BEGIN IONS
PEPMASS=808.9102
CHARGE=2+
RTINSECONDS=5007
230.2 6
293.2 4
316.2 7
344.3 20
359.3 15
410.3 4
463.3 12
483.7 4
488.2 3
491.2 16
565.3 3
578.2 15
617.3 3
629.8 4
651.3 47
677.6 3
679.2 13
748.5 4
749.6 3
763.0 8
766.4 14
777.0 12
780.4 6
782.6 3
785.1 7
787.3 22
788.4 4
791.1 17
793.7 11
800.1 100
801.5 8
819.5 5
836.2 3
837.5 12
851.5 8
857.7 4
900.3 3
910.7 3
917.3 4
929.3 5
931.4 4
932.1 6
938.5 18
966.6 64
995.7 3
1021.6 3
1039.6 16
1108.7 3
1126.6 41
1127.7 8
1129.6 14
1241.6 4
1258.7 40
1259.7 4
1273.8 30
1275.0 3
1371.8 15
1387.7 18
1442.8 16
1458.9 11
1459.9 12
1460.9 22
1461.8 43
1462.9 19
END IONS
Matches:
- [TMT6plex]-NFSTSAEYEIAR | secure, 99%
Monoisotopic mass: 1615.8045 Da; Precursor error: +0.8 ppm; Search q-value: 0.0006; Source protein: Actin 2 (PAPYR_5869, A0ABQ8UGT6); Location: 286-297; Protein's organism: Paratrimastix pyriformis
Peak assignments:
ion	m/z
a1	316.2
b1	344.3
y3	359.3
a2	463.3
y4	488.2
b2	491.2
b3	578.2
y5	651.3
b4	679.2
b5-H2O	748.5
b5	766.4
y6	780.4
p-H2O^2	800.1
b6-H2O	819.5
b6	837.5
y7	851.5
y8	938.5
b7	966.6
y9-H2O	1021.6
y9	1039.6
y10-H2O	1108.7
y10	1126.6
y10 isotope	1127.7
b8	1129.6
b9-NH3	1241.6
b9	1258.7
b9 isotope	1259.7
y11	1273.8
b10	1371.8
b11	1442.8

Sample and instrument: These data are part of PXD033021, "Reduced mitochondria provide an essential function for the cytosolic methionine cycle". The sample was prepared from Paratrimastix pyriformis. Recorded for this sample: material: cells; tmt channels: differential centrifugation subcellular fractions (LOPIT). The proteins had been digested by trypsin. Recorded with CID fragmentation (instrument: Orbitrap Fusion). Fragment tolerance: 0.5 m/z.